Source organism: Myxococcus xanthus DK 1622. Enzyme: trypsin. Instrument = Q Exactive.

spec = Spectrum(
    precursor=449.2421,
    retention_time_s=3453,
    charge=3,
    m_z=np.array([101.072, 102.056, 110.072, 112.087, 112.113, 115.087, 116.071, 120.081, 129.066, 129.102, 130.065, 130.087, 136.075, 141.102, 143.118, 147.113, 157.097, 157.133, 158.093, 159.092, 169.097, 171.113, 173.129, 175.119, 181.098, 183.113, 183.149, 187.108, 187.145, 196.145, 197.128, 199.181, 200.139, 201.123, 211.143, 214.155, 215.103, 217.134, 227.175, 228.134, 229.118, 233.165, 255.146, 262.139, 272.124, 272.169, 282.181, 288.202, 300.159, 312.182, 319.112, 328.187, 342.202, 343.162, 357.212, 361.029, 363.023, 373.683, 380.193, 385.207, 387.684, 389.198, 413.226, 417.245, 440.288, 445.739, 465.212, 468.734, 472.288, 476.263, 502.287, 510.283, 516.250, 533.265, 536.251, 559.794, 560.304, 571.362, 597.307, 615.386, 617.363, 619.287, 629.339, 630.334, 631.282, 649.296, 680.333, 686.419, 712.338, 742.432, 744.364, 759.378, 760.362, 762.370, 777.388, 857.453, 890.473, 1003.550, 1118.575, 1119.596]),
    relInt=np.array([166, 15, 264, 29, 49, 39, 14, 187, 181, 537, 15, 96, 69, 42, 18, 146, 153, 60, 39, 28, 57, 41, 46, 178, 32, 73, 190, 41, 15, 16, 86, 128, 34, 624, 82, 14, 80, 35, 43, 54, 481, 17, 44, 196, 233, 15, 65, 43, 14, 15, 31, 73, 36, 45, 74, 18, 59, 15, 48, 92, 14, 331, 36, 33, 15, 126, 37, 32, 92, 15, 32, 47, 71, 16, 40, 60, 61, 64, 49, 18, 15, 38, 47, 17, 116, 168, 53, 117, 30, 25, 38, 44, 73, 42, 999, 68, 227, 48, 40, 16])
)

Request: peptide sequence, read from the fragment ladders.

Precursor at m/z 449.2421 and 3+, hence neutral mass 1344.704 Da.

Starting from water plus a proton (19.018), the y series reads from the C-terminus:
y1 147.113: +128.095 = K
y2 262.139: +115.026 = D
y4 533.265: +271.126 = a gap that may be D + R (this step gives no order)
y5 680.333: +147.068 = F
y6 777.388: +97.055 = P
y7 890.473: +113.085 = L/I
y8 1003.550: +113.077 = L/I
y9 1118.575: +115.025 = D
From: last y ion; to: whole peptide (MH+); difference: 227.14 = a gap that may be A + R, or L/I + N, or Q + V (this step gives no order)

In the b series, reading runs from the N-terminus and begins at a proton (1.007):
b 129.066: +128.059 = a gap that may be Q, or A + G (this step gives no order)
b 228.134: +99.068 = V
b 343.162: +115.028 = D

These steps get as far as <gap 128.059>VDLLPF<gap 271.126>DK, leaving the gaps open. Mass does not tell L from I, so L stands for either.

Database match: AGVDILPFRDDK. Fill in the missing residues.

128.059: AG, 128.059 by calculation
271.126: RD, 271.128 by calculation
Total: 1344.704 Da calculated, 1344.704 Da from the precursor.

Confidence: 99%
Identified fragments:
777.388 y6
129.102 y1-H2O
389.198 y6 2+
272.124 internal GVD
890.473 y7
262.139 y2
120.081 Imm-F
129.066 b2
101.072 a2
147.113 y1
445.739 y7 2+
631.282 internal PFRDD
130.087 y1-NH3
385.207 internal GVDI
328.187 internal VDI
760.362 y6-NH3
559.794 y9 2+
228.134 b3
680.333 y5
1003.550 y8
380.193 y6-H2O 2+
343.162 b4
759.378 y6-H2O
1118.575 y9
342.202 internal DIL
200.139 a3
502.287 y8 2+
112.087 Imm-R-NH3
533.265 y4